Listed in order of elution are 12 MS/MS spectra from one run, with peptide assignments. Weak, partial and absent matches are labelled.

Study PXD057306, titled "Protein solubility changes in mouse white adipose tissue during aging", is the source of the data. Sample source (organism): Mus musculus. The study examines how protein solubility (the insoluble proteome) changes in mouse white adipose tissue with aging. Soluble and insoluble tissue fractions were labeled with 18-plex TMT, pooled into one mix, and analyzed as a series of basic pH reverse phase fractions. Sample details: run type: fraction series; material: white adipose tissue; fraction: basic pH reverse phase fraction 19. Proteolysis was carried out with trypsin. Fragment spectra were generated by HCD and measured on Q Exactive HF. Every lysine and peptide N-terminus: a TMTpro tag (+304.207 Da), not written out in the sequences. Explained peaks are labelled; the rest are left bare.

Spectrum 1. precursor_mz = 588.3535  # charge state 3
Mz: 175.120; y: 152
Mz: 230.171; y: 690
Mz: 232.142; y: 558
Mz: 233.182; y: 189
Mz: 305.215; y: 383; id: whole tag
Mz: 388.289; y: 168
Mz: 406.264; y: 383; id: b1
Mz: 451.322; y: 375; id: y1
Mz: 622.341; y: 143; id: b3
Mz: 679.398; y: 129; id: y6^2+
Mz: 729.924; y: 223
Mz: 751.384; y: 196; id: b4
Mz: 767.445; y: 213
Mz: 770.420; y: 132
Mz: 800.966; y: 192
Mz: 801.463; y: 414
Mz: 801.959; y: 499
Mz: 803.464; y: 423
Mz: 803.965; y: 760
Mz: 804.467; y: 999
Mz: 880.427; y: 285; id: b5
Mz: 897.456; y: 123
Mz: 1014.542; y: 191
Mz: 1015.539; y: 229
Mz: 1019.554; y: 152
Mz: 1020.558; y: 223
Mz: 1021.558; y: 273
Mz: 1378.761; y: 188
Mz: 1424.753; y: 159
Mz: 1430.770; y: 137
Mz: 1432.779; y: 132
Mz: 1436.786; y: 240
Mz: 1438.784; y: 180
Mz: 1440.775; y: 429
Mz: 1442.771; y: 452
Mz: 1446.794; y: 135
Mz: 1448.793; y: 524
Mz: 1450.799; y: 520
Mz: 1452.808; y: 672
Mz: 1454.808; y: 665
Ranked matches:
1. TSEEEKK, high
Calculated monoisotopic mass: 1762.0294 Da
Backbone bonds with an ion: 5 of 6
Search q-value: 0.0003
Order not fixed by the main ion series: S2-E3

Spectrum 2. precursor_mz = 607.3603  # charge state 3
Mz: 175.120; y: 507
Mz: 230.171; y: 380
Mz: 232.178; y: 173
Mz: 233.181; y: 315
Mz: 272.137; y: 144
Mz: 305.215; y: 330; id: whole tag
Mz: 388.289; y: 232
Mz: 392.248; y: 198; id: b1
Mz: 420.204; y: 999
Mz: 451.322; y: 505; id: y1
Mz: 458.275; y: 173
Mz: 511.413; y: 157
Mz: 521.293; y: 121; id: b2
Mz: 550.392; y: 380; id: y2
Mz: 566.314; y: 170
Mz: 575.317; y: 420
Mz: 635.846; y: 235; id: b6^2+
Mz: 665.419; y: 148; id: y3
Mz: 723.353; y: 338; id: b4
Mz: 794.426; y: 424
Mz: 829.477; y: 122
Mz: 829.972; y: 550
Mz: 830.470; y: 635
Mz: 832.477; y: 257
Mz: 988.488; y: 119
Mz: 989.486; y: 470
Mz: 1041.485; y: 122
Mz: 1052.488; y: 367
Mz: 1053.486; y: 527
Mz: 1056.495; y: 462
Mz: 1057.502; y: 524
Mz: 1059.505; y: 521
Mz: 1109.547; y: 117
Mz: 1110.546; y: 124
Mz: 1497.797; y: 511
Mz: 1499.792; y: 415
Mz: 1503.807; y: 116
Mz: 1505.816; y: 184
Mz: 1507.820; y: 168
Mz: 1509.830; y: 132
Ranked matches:
1. SESDKDVK, very high
Calculated monoisotopic mass: 1819.0509 Da
Backbone bonds with an ion: 6 of 7
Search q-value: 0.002
Order not fixed by the main ion series: S3-D4

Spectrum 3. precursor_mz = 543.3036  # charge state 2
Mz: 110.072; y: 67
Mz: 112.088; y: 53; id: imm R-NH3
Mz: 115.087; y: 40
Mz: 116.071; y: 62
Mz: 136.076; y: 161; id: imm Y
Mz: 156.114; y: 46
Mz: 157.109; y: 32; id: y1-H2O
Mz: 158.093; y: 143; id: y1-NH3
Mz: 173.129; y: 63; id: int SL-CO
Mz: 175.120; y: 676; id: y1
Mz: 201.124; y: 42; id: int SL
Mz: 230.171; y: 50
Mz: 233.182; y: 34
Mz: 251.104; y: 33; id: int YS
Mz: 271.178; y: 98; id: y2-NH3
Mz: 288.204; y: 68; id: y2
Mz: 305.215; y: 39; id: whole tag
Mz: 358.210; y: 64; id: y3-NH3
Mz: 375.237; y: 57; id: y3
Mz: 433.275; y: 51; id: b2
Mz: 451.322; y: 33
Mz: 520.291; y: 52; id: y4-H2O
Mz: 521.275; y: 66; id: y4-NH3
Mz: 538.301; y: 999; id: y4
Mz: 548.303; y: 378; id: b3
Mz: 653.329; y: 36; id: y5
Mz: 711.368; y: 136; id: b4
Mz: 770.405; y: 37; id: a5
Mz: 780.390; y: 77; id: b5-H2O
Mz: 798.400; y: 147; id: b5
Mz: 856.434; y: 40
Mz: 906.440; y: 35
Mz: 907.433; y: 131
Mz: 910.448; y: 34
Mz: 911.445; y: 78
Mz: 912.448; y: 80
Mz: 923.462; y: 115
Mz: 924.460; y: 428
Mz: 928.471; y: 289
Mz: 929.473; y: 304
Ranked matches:
1. GADYSLR, very high
Calculated monoisotopic mass: 1084.5838 Da
Backbone bonds with an ion: 5 of 6
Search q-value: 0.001
Order not fixed by the main ion series: G1-A2

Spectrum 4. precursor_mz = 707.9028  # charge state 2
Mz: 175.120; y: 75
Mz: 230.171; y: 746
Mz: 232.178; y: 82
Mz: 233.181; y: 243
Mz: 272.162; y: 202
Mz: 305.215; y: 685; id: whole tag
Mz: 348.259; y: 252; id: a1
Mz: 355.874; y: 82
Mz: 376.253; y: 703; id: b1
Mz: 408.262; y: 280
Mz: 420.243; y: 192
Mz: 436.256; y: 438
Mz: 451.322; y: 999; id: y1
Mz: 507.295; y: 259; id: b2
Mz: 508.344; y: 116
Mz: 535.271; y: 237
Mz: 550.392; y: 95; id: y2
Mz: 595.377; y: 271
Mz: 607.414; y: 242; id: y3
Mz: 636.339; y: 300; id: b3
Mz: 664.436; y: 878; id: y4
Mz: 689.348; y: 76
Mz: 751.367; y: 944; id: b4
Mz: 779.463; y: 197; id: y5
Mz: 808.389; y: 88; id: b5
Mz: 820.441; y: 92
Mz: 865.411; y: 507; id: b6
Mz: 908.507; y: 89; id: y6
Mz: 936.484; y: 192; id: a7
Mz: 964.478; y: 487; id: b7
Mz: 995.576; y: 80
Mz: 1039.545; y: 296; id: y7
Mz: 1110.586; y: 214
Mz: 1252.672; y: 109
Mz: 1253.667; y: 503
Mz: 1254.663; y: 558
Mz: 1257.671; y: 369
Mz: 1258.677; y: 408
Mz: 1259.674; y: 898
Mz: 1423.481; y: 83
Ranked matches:
1. AMEDGGVK, very high
Calculated monoisotopic mass: 1413.7783 Da
Backbone bonds with an ion: 7 of 7
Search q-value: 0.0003
Order not fixed by the main ion series: none

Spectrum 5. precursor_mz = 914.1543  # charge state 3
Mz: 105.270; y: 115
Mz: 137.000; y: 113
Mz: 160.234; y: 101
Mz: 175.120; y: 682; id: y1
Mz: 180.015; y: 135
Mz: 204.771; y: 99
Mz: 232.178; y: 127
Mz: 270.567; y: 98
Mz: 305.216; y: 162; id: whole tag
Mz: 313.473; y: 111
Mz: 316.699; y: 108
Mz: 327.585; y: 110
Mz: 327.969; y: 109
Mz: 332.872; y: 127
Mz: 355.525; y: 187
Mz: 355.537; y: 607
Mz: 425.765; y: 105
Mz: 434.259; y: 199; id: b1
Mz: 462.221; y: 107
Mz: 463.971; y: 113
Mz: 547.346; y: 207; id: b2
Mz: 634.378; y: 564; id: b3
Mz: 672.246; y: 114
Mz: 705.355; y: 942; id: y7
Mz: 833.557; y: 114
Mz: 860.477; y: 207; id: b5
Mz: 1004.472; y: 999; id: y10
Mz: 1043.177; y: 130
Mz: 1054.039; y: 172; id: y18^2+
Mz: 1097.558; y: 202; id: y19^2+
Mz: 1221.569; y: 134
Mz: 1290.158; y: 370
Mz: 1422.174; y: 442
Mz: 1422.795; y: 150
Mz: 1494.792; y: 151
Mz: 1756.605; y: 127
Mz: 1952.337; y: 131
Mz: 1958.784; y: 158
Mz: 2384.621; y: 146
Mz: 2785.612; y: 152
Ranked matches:
1. ELSPEQSTAGKPSDGSSALDR, high
Calculated monoisotopic mass: 2739.4172 Da
Backbone bonds with an ion: 7 of 20
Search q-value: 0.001
Order not fixed by the main ion series: P4-E5, Q6-K11, P12-D14, G15-D20

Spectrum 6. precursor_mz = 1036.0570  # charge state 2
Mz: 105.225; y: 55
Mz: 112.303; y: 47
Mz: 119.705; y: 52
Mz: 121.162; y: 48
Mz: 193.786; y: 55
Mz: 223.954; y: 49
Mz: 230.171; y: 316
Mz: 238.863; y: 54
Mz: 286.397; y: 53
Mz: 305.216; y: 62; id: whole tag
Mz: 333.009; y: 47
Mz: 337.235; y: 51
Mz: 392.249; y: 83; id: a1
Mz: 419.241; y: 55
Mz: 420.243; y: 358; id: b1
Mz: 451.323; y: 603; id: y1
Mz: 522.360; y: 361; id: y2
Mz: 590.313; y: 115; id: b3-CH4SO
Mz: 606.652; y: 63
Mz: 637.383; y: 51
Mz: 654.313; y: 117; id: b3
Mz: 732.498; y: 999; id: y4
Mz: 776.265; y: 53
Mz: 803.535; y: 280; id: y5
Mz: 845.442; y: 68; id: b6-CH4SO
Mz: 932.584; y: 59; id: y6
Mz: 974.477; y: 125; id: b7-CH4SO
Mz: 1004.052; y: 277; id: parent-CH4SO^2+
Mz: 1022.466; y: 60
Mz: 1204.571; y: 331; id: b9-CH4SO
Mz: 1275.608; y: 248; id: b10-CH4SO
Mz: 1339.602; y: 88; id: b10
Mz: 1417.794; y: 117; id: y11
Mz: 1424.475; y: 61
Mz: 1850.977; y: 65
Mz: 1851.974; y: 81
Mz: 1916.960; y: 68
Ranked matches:
1. DM(+15.99)SPSAETEAPLAK, very high
Calculated monoisotopic mass: 2070.0800 Da
Backbone bonds with an ion: 7 of 13
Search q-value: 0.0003
Order not fixed by the main ion series: M2-S3, P4-T8, P11-L12

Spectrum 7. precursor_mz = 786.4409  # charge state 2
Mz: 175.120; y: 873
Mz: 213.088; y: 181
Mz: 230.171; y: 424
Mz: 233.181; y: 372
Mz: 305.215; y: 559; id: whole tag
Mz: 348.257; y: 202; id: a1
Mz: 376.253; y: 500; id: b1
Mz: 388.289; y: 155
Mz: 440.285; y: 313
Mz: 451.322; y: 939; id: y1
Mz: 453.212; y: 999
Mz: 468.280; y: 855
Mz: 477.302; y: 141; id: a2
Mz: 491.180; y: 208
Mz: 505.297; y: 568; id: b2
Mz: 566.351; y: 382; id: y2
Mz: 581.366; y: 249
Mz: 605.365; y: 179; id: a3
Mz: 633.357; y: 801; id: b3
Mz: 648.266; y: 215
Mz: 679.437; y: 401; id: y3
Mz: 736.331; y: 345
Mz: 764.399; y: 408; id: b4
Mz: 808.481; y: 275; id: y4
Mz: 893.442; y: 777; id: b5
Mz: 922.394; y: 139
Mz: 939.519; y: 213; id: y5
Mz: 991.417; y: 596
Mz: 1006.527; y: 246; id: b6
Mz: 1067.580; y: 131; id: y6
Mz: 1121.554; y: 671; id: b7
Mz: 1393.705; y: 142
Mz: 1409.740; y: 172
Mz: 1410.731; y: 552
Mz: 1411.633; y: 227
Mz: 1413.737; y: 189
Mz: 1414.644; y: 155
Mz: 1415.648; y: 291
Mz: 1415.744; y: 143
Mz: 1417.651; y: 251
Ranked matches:
1. AEQMELDK, very high
Calculated monoisotopic mass: 1570.8522 Da
Backbone bonds with an ion: 7 of 7
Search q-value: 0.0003
Order not fixed by the main ion series: none

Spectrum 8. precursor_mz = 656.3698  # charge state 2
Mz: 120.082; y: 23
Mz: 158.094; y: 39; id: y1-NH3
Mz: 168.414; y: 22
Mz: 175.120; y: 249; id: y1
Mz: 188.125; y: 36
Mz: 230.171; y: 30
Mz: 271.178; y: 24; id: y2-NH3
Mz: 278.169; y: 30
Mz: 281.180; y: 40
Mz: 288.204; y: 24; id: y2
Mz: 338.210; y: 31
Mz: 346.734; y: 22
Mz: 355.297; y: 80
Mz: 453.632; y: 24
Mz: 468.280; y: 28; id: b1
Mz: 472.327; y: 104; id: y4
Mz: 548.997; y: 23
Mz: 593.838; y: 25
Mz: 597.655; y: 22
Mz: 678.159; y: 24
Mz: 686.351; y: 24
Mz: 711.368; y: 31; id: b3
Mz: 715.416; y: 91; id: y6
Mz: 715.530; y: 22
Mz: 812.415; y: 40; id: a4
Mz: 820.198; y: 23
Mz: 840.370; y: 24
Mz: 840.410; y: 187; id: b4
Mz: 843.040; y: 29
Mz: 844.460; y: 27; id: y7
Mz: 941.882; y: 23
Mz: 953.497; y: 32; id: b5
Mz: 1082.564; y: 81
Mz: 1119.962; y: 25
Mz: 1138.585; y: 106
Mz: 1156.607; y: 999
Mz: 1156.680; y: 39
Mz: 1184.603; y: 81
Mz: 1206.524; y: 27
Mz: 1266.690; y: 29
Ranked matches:
1. YENELALR, very high
Calculated monoisotopic mass: 1310.7155 Da
Backbone bonds with an ion: 7 of 7
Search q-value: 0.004
Order not fixed by the main ion series: none

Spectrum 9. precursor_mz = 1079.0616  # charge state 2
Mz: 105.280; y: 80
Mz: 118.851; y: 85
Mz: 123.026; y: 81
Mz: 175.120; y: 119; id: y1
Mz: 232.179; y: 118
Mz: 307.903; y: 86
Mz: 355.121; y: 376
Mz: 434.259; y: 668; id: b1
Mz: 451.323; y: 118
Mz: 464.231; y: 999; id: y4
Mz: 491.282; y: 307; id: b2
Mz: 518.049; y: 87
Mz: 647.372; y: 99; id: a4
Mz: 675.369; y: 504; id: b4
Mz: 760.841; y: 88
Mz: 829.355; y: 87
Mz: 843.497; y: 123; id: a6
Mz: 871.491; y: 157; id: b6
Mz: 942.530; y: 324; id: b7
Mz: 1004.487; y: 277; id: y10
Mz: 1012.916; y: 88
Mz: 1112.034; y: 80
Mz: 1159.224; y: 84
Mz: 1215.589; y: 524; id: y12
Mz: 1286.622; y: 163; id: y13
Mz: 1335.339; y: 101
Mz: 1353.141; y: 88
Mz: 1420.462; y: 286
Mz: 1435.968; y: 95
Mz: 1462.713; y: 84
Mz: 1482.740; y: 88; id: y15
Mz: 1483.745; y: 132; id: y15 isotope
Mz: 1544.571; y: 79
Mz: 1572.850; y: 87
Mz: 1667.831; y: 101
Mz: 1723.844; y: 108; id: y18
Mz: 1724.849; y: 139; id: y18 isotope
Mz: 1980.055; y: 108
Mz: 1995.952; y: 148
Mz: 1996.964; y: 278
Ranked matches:
1. EGPSPVAPNPTAGVDSMAR, high
Calculated monoisotopic mass: 2156.0857 Da
Backbone bonds with an ion: 8 of 18
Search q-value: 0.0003
Order not fixed by the main ion series: P3-S4, P5-V6, P8-N9, P10-D15, S16-A18

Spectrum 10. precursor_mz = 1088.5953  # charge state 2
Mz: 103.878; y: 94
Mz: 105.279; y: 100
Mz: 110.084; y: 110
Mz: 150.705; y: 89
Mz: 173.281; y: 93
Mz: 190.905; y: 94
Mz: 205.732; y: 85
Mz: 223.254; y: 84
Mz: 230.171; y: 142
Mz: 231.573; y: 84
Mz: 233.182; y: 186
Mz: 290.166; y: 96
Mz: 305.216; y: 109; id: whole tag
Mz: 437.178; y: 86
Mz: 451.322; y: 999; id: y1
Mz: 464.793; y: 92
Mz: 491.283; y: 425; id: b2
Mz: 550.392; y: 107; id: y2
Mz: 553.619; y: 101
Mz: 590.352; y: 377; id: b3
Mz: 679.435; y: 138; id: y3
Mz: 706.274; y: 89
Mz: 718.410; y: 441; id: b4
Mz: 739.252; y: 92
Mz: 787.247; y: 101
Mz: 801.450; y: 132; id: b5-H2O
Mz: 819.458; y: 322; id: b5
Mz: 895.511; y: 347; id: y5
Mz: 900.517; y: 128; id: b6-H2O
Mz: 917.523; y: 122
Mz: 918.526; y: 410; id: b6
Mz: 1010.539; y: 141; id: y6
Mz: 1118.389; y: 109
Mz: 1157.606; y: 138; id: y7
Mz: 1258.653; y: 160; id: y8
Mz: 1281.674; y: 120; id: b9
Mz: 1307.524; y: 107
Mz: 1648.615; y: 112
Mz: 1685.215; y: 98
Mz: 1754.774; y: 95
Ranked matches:
1. GEVQTVTFDTDEVK, very high
Calculated monoisotopic mass: 2175.1556 Da
Backbone bonds with an ion: 11 of 13
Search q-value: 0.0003
Order not fixed by the main ion series: G1-E2, T10-D11

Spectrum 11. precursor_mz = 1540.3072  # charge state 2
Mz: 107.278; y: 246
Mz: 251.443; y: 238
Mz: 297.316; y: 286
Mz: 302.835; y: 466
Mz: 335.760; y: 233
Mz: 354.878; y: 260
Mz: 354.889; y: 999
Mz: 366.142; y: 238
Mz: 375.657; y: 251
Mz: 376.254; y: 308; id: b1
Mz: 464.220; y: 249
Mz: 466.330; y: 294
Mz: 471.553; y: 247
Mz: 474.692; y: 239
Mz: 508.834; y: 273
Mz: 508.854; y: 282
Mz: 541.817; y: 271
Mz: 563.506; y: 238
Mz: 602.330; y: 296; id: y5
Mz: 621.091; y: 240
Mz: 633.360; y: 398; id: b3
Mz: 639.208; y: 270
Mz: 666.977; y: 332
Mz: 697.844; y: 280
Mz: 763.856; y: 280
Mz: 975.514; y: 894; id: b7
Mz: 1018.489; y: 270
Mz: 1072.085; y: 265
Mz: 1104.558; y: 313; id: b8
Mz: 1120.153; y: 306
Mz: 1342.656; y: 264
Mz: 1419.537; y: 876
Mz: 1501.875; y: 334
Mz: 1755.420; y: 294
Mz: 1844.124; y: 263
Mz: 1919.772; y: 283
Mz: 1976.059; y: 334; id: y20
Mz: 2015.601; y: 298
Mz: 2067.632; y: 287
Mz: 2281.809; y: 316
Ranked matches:
1. AQEAAAEEPPPAVTPAASVSALDLGEQR, low

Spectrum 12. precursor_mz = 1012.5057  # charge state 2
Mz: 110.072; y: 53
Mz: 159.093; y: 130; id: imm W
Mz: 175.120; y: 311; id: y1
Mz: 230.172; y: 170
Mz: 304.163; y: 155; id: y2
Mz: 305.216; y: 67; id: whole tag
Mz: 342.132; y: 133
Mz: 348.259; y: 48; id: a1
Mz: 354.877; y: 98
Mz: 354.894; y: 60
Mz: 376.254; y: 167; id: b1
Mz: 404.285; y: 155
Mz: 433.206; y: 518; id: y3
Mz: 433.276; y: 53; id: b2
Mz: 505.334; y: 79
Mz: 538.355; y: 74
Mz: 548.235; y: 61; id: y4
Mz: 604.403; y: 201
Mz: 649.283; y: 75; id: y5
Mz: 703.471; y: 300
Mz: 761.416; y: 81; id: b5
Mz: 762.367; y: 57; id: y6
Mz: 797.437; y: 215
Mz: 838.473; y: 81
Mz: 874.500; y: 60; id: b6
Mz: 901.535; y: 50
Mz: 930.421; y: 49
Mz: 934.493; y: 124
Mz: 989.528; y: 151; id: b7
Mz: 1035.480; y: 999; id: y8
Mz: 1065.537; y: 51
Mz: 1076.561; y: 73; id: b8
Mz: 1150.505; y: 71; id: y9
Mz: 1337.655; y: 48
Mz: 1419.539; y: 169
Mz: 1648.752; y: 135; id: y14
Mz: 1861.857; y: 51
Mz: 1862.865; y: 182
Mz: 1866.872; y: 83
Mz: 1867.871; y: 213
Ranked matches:
1. AGAEQLDSWLTDEER, very high
Calculated monoisotopic mass: 2022.9819 Da
Backbone bonds with an ion: 12 of 14
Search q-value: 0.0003
Order not fixed by the main ion series: A3-Q5